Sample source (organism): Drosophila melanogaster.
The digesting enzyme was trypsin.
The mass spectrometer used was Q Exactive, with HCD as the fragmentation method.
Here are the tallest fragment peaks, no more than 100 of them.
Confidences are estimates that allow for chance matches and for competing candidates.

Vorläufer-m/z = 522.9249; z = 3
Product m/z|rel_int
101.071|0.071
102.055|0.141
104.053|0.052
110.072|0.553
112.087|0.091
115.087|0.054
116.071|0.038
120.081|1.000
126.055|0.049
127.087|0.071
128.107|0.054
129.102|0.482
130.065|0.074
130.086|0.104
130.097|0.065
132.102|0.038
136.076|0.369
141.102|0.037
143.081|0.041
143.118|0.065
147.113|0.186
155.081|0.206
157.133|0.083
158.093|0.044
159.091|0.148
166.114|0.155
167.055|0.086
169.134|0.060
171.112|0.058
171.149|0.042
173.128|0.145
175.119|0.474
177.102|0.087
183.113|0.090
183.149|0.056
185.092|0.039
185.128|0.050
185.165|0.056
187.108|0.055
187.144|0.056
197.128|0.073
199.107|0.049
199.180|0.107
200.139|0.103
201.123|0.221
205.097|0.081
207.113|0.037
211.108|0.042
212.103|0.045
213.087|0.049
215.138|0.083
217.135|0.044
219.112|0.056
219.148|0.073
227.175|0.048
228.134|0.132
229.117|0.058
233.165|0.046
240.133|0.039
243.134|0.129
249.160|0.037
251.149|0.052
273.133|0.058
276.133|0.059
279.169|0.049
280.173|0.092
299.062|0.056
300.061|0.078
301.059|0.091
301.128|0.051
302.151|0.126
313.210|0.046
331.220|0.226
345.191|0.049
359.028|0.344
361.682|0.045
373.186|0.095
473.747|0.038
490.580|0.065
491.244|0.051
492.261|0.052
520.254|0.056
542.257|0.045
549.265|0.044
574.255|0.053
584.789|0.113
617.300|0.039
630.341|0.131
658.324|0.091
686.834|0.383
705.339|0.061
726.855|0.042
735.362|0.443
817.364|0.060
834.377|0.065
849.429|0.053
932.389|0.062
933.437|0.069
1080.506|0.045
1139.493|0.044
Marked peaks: 102.06 [E immonium], 112.09 [R-NH3 immonium], 120.08 [F immonium], 158.09 [y1-NH3], 166.11 [y2^2], 175.12 [y1], 177.10 [b2-H2O], 276.13 [internal GFA], 302.15 [internal PGF], 313.21 [y2-H2O], 331.22 [y2], 361.68 [y5^2], 373.19 [internal PGFA], 490.58 [y12^3], 520.25 [internal PGFAF], 584.79 [y9^2], 658.32 [y10^2], 686.83 [y11^2], 726.86 [y12-NH3^2], 735.36 [y12^2], 834.38 [y6-NH3], 933.44 [y7-NH3], 1080.51 [y8-NH3]
Ranked matches: {"PPGFAFVEFEDRR": 0.90}
Calculated mass: 1565.7627 Da
Precursor error: -6.3 ppm
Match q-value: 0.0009
Neutral mass: 1565.753 Da